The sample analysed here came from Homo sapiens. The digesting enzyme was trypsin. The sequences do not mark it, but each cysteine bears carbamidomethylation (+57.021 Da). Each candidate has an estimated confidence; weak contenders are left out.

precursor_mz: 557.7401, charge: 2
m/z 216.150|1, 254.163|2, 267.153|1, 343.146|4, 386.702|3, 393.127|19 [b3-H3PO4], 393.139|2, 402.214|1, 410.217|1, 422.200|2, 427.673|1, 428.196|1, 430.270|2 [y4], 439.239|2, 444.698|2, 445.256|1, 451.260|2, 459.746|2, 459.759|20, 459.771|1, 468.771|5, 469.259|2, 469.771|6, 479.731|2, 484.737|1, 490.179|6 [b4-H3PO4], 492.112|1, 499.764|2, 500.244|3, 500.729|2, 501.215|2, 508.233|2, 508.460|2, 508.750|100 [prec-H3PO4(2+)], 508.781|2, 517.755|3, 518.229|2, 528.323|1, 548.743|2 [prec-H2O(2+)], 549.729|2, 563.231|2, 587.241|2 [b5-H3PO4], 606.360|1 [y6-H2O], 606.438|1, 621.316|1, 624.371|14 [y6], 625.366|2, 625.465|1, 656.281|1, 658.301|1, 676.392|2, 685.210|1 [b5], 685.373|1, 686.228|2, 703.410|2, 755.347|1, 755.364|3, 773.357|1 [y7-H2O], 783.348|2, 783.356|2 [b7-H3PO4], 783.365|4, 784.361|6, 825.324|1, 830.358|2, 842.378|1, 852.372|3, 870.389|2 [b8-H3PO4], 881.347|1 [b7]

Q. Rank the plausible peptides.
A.
1. S(+79.97)RS(+79.97)PPPVSK (0.99)

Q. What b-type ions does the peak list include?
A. b5 and b7.

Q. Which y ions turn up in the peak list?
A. y4 and y6.

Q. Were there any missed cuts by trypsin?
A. No cut occurred after R2, so the count is 1.